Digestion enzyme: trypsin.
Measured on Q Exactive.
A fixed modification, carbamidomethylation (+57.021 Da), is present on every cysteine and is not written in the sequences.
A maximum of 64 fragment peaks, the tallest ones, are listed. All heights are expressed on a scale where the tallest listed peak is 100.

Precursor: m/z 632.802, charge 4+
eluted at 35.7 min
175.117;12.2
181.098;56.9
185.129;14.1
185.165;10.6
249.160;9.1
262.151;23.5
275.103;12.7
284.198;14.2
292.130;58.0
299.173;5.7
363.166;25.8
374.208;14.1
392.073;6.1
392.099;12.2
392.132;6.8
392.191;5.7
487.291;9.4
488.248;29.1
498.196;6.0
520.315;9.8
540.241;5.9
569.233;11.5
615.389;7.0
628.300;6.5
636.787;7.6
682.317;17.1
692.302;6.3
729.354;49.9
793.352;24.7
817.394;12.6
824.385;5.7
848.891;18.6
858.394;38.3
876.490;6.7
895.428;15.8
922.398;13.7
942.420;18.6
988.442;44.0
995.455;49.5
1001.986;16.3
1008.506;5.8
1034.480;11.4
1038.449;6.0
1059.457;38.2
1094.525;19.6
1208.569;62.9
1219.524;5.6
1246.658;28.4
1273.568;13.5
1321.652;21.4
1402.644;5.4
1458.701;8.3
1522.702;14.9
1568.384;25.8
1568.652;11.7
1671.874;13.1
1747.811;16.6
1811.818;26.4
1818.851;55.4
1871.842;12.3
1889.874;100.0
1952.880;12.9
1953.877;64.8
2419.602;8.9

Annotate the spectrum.
175.117: y1, 262.151: y2, 488.248: y4, 692.302: y6, 793.352: y7, 922.398: y8, 1059.457: y9, 636.787: y11^2+, 1522.702: y13, 848.891: y15^2+, 1953.877: y18, 292.130: b2, 363.166: b3, 729.354: y7-CH4SO, 858.394: y8-CH4SO, 995.455: y9-CH4SO, 1094.525: y10-CH4SO, 1208.569: y11-CH4SO, 1321.652: y12-CH4SO, 1747.811: y16-CH4SO, 1818.851: y17-CH4SO, 1889.874: y18-CH4SO, 275.103: b2-NH3, 628.300: precursor-H2O^4+, 284.198: internal AVI, 299.173: internal QAV

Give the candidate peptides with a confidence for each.
YQAVIAADSSHINVHETGM[+15.9949]PESR
How sure: confident, 99%
Other contenders: none found

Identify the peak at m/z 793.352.
The peak at m/z 793.352 is y7: the last 7 residues (TGMPESR), charge 1+.